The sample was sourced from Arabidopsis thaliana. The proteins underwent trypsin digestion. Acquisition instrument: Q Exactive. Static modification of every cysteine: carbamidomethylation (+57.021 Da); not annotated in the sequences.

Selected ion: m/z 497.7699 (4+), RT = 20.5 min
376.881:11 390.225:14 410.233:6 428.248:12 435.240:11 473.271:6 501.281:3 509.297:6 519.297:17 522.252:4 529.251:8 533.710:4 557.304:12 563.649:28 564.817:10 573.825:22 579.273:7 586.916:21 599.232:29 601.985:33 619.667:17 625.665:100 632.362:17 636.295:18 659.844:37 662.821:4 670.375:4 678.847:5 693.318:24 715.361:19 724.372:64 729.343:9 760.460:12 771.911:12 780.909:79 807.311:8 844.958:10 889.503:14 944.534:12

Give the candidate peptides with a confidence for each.
* LADKLEGDEKEKIEAATK | confident

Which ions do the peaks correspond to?
b4-H2O+ (410.233), b4+ (428.248), y9++ (509.297), b15+++ (557.304), y15+++ (563.649), y10-H2O++ (564.817), y10++ (573.825), y16+++ (601.985), y17+++ (625.665), y6+ (632.362), y12++ (659.844), b6+ (670.375), b12++ (678.847), y13-H2O++ (715.361), y13++ (724.372), y7+ (760.460), y14-H2O++ (771.911), y14++ (780.909), y15++ (844.958), y8+ (889.503)

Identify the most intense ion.
The peak at m/z 625.665 comes from y17+++, that is, the last 17 residues (ADKLEGDEKEKIEAATK), charge 3+.